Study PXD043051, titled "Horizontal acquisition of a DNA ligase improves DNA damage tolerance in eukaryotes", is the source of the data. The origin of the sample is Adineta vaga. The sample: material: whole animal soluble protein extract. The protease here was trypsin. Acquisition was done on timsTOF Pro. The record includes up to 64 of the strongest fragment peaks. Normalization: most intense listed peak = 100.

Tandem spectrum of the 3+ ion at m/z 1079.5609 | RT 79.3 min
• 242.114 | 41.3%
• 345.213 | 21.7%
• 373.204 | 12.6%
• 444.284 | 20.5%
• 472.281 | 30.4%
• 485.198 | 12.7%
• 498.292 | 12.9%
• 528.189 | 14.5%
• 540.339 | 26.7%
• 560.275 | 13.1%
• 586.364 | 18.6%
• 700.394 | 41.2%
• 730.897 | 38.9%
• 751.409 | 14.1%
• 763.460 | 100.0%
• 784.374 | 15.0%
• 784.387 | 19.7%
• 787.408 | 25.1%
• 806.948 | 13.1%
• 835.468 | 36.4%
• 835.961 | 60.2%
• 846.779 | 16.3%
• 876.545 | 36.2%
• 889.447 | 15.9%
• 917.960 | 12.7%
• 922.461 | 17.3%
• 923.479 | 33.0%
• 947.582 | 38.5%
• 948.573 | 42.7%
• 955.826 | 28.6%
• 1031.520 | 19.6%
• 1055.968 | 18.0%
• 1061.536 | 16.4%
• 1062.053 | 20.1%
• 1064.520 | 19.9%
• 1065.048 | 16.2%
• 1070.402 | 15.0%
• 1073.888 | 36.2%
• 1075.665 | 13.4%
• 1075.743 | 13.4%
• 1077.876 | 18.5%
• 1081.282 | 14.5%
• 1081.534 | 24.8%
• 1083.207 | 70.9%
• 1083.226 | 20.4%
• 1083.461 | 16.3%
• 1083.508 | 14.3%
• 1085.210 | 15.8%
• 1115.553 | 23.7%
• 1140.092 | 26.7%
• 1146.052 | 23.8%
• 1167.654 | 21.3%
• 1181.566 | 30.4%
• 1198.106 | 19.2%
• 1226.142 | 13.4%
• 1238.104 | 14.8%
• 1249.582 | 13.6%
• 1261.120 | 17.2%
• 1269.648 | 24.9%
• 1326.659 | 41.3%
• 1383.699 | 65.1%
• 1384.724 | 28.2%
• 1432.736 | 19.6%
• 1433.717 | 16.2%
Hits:
- TTGIVLDSGDGVTHDVPIYEGYALPH[Carbamidomethyl]AILR, probability 35%
- other, probability 65%
Observed mass: 3235.661 Da
Matched peaks: 242.114 b3-H2O; 345.213 a4; 373.204 b4; 444.284 a5; 472.281 b5; 560.275 internal-PIYEG; 700.394 b7; 763.460 y6; 784.387 b16^2; 787.408 b8; 835.468 y14^2; 876.545 y7; 889.447 b18^2; 947.582 y8; 1073.888 parent-NH3^3; 1115.553 b12; 1167.654 y10; 1326.659 y24^2; 1432.736 y26^2